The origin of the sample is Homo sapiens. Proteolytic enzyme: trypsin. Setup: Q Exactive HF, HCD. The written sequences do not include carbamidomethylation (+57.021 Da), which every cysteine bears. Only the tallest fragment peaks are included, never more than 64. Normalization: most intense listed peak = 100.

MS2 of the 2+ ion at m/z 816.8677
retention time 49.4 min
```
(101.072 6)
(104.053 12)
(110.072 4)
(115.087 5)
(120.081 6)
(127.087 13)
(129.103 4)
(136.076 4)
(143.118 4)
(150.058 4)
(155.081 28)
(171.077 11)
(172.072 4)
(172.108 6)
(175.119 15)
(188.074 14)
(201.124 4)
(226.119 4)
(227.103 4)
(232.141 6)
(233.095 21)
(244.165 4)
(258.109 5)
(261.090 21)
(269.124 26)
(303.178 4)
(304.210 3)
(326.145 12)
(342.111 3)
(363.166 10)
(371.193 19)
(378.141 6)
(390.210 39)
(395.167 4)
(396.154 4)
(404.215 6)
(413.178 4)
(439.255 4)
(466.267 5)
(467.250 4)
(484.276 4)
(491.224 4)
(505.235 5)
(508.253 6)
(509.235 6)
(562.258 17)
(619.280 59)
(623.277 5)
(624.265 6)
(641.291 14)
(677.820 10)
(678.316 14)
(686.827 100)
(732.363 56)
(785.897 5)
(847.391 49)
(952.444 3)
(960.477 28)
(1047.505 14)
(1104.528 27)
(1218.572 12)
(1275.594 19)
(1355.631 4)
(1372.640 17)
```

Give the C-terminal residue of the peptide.
Arginine (R)

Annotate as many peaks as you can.
m/z 104.053: M immonium
m/z 127.087: int. PG-CO
m/z 155.081: int. PG
m/z 172.072: int. GN
m/z 175.119: y1
m/z 201.124: int. SL
m/z 227.103: int. EP
m/z 232.141: y2
m/z 233.095: a2
m/z 261.090: b2
m/z 269.124: int. PGN
m/z 303.178: y3
m/z 326.145: int. PGNG
m/z 390.210: y4
m/z 413.178: int. PGNGS
m/z 505.235: y5
m/z 562.258: y6
m/z 619.280: y7
m/z 677.820: y15-H2O^2
m/z 678.316: y15-NH3^2
m/z 686.827: y15^2
m/z 732.363: y8
m/z 847.391: y9
m/z 960.477: y10
m/z 1047.505: y11
m/z 1104.528: y12
m/z 1218.572: y13
m/z 1275.594: y14
m/z 1355.631: y15-NH3
m/z 1372.640: y15

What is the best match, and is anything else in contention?
MEPGNGSLDLGGDSAGR
P(correct): 99%
Alternatives: n/a

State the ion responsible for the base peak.
m/z 686.827 is assigned as y15^2, that is, the last 15 residues (PGNGSLDLGGDSAGR), charge 2+.

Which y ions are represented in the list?
y1, y2, y3, y4, y5, y6, y7, y8, y9, y10, y11, y12, y13, y14 and y15.